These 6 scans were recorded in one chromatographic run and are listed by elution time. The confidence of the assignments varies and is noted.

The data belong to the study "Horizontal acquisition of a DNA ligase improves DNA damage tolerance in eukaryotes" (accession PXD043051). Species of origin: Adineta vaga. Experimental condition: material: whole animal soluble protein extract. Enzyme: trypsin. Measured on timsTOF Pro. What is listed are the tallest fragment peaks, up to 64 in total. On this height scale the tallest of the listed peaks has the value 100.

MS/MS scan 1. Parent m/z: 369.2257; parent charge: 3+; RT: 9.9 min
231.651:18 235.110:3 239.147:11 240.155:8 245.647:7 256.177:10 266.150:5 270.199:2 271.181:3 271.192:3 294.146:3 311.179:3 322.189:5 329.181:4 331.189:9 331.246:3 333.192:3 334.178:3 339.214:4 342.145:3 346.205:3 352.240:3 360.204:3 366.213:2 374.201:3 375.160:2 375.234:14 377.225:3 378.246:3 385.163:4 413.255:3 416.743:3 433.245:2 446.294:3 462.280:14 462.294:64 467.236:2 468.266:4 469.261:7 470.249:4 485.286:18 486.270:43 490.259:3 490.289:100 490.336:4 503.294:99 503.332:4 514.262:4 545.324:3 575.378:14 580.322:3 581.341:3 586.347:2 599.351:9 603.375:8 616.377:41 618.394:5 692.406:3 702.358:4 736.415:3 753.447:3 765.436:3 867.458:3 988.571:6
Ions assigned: {"375.23": "y3+ +SLR", "503.29": "y4+ +Q", "616.38": "y5+ +I", "753.45": "y6+ +H", "377.23": "y6++", "256.18": "b2+ +VR", "490.29": "b4+ +PH", "245.65": "b4++", "603.38": "b5+ +I", "366.21": "b6++ +Q", "271.18": "y2-NH3+", "485.29": "y4-H2O+", "486.27": "y4-NH3+", "599.35": "y5-NH3+", "736.42": "y6-NH3+", "416.74": "y7-H2O++", "988.57": "y8-H2O+", "239.15": "b2-NH3+", "586.35": "b5-NH3+", "462.29": "a4+", "575.38": "a5+", "329.18": "IQS internal"}
Top hit: VRPHIQSLR
Reliability: 99%

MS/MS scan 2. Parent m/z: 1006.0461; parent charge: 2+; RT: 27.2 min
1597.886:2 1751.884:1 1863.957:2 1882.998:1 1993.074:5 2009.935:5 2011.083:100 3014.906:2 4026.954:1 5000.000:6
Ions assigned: {"1597.89": "y14+", "1751.88": "b16+", "2011.08": "precursor+"}
Top hit: LQGDDRDKLEEGGKPLLK
Reliability: 60%

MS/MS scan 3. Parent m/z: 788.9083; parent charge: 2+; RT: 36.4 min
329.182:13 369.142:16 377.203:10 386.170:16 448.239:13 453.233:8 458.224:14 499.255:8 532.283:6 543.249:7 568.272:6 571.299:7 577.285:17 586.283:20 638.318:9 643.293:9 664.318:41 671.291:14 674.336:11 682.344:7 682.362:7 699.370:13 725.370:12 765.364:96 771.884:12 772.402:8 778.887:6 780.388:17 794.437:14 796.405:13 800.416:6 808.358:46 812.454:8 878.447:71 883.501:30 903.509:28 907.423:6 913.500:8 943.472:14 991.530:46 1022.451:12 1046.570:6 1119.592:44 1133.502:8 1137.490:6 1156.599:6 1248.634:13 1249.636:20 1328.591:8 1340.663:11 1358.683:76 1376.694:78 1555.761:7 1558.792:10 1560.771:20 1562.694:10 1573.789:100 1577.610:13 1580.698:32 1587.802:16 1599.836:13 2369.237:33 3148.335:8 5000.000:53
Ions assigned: {"377.20": "y3+ +TEK", "448.24": "y4+ +A", "577.29": "y5+ +E", "664.32": "y6+ +S", "765.36": "y7+ +T", "878.45": "y8+ +I", "991.53": "y9+ +L", "1119.59": "y10+ +Q", "1248.63": "y11+ +E", "1376.69": "y12+ +Q", "329.18": "b3+ +TVQ", "458.22": "b4+ +E", "586.28": "b5+ +Q", "699.37": "b6+ +L", "812.45": "b7+ +I", "913.50": "b8+ +T", "1358.68": "y12-H2O+", "568.27": "b5-H2O+", "682.34": "b6-NH3+", "794.44": "b7-H2O+", "780.39": "precursor-NH3++", "386.17": "QEQ internal", "499.26": "QEQL internal"}
Top hit: TVQEQLITSEATEK
Reliability: 99%

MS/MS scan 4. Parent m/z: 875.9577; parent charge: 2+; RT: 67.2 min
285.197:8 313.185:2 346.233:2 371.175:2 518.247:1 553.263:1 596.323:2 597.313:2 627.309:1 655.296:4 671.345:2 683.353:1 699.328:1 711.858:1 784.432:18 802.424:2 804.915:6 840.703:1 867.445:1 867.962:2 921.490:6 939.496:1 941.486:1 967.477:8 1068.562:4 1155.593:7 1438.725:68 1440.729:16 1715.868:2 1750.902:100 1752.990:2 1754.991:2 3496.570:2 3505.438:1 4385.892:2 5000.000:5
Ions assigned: {"784.43": "y7+", "921.49": "y8+ +H", "1068.56": "y9+ +F", "1155.59": "y10+ +S", "671.35": "y11++ +W", "1438.73": "y12+ +P", "804.92": "y14++ +GI", "313.19": "b4+", "596.32": "b6+ +PW", "683.35": "b7+ +S", "967.48": "b9+ +FH", "867.45": "precursor-NH3++", "1750.90": "precursor+", "655.30": "PWSFH internal"}
Top hit: AAGIPWSFHPQVDIGR
Reliability: 90%

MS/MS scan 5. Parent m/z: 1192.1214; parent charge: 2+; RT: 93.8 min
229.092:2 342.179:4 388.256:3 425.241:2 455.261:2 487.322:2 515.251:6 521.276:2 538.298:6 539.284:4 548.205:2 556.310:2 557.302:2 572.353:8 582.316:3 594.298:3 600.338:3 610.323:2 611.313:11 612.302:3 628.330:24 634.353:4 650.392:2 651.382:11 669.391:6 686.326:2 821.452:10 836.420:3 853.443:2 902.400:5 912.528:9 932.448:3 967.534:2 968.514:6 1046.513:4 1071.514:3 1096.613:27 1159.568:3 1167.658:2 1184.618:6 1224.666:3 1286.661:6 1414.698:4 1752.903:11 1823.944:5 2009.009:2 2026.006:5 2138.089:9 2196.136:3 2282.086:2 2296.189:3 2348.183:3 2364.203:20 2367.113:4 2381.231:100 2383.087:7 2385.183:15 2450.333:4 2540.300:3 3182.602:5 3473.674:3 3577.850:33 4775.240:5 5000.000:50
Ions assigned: {"572.35": "y5+", "912.53": "y9+", "1096.61": "y11+ +PS", "1167.66": "y12+ +A", "1224.67": "y13+ +G", "229.09": "b2+ +NN", "342.18": "b3+ +L", "455.26": "b4+ +I", "556.31": "b5+ +T", "669.39": "b6+ +I", "1046.51": "b9+ +FDD", "538.30": "b5-H2O+", "539.28": "b5-NH3+", "651.38": "b6-H2O+"}
Top hit: NNLITIFDDLGAPSPGSVGLVQR
Reliability: 90%
Likely also present: EILSNAPQLMTDVFGNYVIQK, charge 2, m/z 1190.62; its peaks: y3+ 388.26, y4+ 487.32, b6+ 628.33, y5+ 650.39, y7+ 821.45, b8+ 853.44, y12+ 1414.70, y15+ 1752.90, y16+ 1823.94, y19+ 2138.09

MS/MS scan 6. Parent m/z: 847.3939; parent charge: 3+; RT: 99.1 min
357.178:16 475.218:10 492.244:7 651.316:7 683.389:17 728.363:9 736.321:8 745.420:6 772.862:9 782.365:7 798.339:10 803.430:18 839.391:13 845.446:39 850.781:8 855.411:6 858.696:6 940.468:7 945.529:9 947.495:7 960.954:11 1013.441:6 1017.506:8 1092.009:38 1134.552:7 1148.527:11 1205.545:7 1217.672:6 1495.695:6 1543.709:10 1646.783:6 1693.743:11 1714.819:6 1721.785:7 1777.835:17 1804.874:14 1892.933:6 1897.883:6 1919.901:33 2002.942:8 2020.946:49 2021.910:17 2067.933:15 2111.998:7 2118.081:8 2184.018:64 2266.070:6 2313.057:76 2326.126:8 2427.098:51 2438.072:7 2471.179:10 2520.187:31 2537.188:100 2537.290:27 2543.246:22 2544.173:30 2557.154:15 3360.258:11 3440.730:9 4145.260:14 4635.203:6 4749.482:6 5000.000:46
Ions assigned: {"683.39": "y5+", "945.53": "y7+ +VY", "772.86": "y12++", "1804.87": "y14+ +FI", "1919.90": "y15+ +D", "2020.95": "y16+ +T", "2184.02": "y17+ +Y", "2313.06": "y18+ +E", "2427.10": "y19+ +N", "357.18": "b3+ +INE", "736.32": "b6+ +YTD", "798.34": "b13++", "2002.94": "y16-H2O+", "1148.53": "y18-NH3++", "1205.55": "y19-NH3++"}
Top hit: INEYTDFIHEMSDVYTFFLR
Reliability: 90%